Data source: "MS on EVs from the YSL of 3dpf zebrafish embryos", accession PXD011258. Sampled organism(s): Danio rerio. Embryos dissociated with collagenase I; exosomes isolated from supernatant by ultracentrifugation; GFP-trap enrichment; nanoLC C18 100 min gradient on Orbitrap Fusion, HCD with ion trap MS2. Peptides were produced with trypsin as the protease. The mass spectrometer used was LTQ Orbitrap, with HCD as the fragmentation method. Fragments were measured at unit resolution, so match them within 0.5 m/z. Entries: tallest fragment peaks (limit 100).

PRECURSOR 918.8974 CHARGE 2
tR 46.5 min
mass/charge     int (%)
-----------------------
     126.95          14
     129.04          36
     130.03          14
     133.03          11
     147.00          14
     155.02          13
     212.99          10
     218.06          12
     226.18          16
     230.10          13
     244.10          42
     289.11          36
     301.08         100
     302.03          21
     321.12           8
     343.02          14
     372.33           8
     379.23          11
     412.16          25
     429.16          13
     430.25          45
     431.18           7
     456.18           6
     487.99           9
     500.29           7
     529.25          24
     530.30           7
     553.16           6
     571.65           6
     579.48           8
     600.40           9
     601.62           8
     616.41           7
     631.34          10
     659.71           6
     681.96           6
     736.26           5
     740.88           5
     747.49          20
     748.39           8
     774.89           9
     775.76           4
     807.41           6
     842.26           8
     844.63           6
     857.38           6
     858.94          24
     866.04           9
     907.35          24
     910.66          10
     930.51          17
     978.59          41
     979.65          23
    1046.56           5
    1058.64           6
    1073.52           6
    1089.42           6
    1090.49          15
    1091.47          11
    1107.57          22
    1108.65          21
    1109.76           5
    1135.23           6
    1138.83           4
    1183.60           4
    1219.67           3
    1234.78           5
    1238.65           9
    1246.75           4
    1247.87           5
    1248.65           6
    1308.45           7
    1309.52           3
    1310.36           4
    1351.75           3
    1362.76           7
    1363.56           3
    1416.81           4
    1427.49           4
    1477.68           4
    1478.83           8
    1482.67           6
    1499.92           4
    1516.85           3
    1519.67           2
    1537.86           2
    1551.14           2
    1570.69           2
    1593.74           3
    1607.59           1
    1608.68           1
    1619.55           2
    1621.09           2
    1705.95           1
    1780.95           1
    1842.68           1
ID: QSSEPSGWAPC(+57.02)YAGDPK (confidence 85%)
Explained intensity: 27%; Bond coverage: 6 of 16
Annotated peaks: 129.04 [y1-18], 147.00 [y1], 226.18 [y2-18], 244.10 [y2], 529.25 [b5], 530.30 [b5 13C], 616.41 [b6], 842.26 [b8-17], 907.35 [y8], 910.66 [p-17(2+)], 930.51 [b9], 978.59 [y9], 979.65 [y9 13C], 1308.45 [y12], 1309.52 [y12 13C], 1593.74 [b15]